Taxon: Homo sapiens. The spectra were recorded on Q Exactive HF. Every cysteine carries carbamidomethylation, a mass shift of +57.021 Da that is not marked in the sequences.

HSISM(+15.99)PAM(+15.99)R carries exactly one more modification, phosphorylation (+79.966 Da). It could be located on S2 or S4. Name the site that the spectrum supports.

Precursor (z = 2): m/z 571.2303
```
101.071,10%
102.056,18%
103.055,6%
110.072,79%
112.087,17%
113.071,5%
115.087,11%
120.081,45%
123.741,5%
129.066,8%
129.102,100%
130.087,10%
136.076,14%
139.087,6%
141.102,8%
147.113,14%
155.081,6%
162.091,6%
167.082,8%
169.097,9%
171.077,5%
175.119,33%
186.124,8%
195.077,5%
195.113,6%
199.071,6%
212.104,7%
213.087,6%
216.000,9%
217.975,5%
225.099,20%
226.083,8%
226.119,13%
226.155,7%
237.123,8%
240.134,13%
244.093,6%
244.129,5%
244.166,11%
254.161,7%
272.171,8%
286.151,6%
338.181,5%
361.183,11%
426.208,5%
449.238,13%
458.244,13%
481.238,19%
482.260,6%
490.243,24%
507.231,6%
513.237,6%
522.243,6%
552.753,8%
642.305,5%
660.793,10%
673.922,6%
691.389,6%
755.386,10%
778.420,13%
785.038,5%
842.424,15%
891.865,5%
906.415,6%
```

The modified site is S4, giving HSIS(+79.97)M(+15.99)PAM(+15.99)R. b2 at 225.099 and b3 at 338.181 can be explained by S4 but not by S2.

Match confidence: high
Marked peaks: 110.072 imm. H | 175.119 y1 | 490.243 y4 | 225.099 b2 | 112.087 imm. R-NH3 | 522.243 precursor-H3PO4++ | 244.093 b4-H2O++ | 906.415 y8-H3PO4 | 338.181 b3